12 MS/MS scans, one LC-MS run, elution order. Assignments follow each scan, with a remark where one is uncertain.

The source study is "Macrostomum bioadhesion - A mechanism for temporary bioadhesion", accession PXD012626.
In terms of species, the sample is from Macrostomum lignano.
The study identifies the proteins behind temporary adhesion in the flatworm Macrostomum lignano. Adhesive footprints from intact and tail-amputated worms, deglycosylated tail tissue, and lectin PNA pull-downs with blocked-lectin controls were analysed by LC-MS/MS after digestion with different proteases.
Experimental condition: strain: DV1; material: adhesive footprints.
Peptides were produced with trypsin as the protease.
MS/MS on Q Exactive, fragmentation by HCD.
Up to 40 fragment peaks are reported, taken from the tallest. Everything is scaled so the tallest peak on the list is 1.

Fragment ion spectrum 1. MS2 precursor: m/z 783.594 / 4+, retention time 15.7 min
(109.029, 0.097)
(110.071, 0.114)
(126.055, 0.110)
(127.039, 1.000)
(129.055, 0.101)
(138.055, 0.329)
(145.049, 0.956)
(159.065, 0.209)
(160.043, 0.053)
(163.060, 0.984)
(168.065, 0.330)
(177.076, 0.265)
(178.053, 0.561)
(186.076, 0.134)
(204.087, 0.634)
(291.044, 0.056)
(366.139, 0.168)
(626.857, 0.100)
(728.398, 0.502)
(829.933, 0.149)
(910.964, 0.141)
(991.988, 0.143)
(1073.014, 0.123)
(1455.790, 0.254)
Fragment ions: none made
Proposed sequence: unidentified

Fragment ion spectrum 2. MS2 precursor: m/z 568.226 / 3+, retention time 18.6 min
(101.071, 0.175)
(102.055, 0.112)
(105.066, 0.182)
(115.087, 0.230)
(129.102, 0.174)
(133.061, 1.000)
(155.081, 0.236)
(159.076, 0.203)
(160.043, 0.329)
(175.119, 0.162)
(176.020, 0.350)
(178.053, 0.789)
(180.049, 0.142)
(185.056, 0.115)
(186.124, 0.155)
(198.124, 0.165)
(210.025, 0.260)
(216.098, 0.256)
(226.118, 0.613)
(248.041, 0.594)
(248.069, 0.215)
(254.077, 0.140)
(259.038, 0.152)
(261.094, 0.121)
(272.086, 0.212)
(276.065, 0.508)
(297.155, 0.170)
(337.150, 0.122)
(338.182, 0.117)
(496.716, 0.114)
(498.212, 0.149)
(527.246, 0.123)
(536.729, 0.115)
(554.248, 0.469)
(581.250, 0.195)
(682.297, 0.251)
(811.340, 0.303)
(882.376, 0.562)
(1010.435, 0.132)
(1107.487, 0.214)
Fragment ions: none made
Proposed sequence: unknown

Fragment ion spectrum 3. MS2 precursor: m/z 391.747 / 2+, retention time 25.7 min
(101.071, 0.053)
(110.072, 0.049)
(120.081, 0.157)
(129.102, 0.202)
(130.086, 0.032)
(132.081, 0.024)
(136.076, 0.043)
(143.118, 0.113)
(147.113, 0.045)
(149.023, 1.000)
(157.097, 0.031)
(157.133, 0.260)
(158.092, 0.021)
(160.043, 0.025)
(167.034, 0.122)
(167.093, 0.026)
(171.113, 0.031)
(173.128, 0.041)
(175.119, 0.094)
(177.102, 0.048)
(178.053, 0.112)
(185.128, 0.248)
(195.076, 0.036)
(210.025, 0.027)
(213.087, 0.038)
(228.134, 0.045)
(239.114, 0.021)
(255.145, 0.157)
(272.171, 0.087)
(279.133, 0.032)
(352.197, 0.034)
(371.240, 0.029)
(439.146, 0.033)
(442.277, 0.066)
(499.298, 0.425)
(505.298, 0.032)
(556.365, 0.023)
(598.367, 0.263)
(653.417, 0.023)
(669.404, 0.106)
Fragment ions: 175.119 is y1 +R, 272.171 is y2 +P, 371.240 is y3 +V, 442.277 is y4 +A, 499.298 is y5 +G, 598.367 is y6 +V, 669.404 is y7 +A, 185.128 is b2 +LA, 158.092 is y1-17, 255.145 is y2-17, 157.133 is a2, 129.102 is int. VG-28, 143.118 is int. AV-28, 157.097 is int. VG, 171.113 is int. AV, 228.134 is int. AVG
Proposed sequence: LAVGAVPR
Probability: 99%

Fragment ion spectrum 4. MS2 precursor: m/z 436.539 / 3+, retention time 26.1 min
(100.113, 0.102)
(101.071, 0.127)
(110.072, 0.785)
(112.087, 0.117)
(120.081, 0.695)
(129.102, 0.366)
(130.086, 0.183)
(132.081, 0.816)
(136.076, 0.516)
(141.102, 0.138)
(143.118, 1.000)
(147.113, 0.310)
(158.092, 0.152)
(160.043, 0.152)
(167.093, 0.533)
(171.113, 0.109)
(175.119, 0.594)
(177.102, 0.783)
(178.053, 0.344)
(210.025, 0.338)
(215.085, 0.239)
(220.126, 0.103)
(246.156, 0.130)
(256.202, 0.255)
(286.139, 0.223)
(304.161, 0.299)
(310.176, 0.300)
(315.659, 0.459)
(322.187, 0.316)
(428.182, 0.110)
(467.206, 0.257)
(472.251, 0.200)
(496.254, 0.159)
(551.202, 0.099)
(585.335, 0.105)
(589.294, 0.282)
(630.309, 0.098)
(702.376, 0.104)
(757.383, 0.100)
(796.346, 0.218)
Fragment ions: 147.113 is y1 +K, 310.176 is y2 +Y, 796.346 is y7, 467.206 is y8^2 +H, 129.102 is y1-18, 130.086 is y1-17, 177.102 is a2, 110.072 is Imm-H, 120.081 is Imm-F, 136.076 is Imm-Y
Proposed sequence: GFGLHGADENYK
Probability: 85%

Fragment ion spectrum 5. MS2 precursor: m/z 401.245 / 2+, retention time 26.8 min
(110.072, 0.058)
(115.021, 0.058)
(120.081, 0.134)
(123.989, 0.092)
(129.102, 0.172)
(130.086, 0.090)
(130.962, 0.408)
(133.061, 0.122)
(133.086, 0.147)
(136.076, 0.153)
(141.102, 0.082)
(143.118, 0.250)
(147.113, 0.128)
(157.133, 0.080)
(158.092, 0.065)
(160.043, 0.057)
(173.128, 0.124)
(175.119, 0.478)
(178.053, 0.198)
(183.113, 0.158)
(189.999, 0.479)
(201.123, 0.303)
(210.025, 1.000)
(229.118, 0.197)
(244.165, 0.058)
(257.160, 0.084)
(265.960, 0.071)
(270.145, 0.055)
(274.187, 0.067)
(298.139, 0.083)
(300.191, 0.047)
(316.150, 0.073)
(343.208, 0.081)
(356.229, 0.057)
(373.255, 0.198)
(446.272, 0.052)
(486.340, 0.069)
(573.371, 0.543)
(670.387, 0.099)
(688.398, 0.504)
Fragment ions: 175.119 is y1 +R, 274.187 is y2 +V, 373.255 is y3 +V, 486.340 is y4 +I, 573.371 is y5 +S, 688.398 is y6 +D, 229.118 is b2 +ID, 316.150 is b3 +S, 158.092 is y1-17, 257.160 is y2-17, 356.229 is y3-17, 670.387 is y6-18, 298.139 is b3-18, 201.123 is a2, 300.191 is int. SIV
Proposed sequence: IDSIVVR
Probability: 99%

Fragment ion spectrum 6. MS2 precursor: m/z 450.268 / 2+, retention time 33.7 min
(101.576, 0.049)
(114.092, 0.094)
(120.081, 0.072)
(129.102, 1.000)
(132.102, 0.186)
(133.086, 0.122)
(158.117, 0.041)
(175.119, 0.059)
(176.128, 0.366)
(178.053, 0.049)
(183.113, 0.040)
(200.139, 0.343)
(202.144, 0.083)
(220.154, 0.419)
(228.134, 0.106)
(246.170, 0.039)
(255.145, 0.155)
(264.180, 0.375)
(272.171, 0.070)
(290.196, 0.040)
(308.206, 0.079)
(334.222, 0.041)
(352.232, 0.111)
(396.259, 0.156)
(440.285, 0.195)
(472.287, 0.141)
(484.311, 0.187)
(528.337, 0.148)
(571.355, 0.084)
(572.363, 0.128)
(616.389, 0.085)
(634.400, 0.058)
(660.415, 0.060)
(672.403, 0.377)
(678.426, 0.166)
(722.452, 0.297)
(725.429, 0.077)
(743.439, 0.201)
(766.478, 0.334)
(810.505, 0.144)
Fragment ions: none made
Proposed sequence: unknown

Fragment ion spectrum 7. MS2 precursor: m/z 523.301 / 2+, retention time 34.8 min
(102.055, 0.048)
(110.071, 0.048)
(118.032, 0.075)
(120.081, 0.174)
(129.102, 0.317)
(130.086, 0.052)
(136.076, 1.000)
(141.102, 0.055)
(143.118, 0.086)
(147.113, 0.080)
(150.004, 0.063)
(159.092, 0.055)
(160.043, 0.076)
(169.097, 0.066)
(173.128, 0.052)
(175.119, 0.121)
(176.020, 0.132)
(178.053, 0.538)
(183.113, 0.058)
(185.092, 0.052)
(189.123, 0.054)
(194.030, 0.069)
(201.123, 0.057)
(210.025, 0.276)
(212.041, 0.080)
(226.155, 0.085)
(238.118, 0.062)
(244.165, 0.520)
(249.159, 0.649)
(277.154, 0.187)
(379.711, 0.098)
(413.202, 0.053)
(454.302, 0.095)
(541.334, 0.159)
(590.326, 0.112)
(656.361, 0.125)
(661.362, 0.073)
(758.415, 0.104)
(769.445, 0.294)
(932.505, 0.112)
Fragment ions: 147.113 is y1 +K, 244.165 is y2 +P, 454.302 is y4 +PL, 541.334 is y5 +S, 656.361 is y6 +D, 769.445 is y7 +L, 932.505 is y8 +Y, 277.154 is b2 +LY, 129.102 is y1-18, 130.086 is y1-17, 226.155 is y2-18, 249.159 is a2, 185.092 is int. SP, 413.202 is int. LDSP, 136.076 is Imm-Y
Proposed sequence: LYLDSPLPK
Probability: 99%

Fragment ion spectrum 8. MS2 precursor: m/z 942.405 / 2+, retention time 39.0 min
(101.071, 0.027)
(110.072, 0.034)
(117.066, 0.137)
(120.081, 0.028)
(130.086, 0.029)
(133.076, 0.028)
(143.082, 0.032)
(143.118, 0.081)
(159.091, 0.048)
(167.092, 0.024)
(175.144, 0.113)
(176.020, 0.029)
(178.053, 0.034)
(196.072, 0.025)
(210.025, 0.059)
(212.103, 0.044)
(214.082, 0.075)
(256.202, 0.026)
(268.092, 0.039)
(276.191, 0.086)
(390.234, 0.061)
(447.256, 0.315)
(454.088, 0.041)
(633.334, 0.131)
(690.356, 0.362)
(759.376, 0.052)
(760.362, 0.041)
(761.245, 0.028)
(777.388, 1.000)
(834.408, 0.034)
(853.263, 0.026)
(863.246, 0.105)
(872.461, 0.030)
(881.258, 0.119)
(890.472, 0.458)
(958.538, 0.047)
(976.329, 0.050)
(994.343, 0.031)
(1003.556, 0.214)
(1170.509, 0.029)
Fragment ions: none made
Proposed sequence: unidentified

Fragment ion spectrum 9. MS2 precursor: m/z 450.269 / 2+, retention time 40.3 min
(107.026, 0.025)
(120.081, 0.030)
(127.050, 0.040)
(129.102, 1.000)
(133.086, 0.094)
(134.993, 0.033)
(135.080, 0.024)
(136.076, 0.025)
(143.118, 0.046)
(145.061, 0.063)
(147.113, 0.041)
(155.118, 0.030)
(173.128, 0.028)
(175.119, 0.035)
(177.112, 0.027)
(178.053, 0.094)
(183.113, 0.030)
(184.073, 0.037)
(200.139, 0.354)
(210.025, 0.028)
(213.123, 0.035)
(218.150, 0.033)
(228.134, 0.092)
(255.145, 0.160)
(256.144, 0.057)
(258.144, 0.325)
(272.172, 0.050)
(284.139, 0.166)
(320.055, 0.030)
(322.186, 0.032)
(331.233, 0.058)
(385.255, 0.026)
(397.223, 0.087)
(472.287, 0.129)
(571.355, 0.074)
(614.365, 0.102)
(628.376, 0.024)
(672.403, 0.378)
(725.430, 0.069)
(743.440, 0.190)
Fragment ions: none made
Proposed sequence: no reliable match

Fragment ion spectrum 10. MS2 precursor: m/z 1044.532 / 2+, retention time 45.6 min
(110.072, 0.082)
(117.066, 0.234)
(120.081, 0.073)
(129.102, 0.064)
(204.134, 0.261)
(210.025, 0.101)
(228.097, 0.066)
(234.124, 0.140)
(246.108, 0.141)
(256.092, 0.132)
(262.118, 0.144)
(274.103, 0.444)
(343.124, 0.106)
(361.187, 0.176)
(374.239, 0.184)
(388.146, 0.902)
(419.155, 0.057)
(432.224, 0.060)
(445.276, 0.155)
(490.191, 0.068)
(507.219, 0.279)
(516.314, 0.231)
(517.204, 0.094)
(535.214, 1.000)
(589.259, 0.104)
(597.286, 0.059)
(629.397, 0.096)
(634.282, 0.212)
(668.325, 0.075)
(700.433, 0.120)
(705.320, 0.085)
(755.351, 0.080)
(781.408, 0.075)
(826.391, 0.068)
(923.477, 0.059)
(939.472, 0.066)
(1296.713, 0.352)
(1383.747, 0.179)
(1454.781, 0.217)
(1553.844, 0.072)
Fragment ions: none made
Proposed sequence: unknown

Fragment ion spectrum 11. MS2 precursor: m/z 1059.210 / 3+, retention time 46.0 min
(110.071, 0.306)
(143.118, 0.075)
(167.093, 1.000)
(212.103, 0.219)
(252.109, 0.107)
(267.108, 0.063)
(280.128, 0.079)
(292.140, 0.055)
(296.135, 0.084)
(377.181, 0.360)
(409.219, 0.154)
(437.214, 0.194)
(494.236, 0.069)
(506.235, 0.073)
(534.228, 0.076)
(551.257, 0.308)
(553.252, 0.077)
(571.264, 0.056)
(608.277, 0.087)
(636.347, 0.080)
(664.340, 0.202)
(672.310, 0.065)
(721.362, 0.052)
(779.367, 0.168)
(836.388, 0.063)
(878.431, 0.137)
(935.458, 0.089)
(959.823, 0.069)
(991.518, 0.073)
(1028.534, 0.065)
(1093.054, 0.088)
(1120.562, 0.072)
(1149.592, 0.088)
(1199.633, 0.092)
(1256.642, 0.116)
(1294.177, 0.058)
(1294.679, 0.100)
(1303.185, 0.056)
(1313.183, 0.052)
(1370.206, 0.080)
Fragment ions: none made
Proposed sequence: not identified

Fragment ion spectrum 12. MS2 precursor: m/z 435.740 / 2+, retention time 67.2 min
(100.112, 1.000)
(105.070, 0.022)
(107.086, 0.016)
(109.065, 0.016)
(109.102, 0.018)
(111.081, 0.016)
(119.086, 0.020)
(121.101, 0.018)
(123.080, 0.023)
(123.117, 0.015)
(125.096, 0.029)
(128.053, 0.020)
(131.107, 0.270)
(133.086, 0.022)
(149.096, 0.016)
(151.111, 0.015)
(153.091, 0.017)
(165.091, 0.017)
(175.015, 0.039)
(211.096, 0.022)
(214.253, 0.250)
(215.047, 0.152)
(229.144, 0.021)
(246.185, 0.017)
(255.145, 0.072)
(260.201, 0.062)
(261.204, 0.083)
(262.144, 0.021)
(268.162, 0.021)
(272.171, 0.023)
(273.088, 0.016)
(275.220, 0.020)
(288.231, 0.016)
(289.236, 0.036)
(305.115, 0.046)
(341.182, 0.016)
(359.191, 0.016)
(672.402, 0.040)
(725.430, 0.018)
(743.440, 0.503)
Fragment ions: none made
Proposed sequence: none found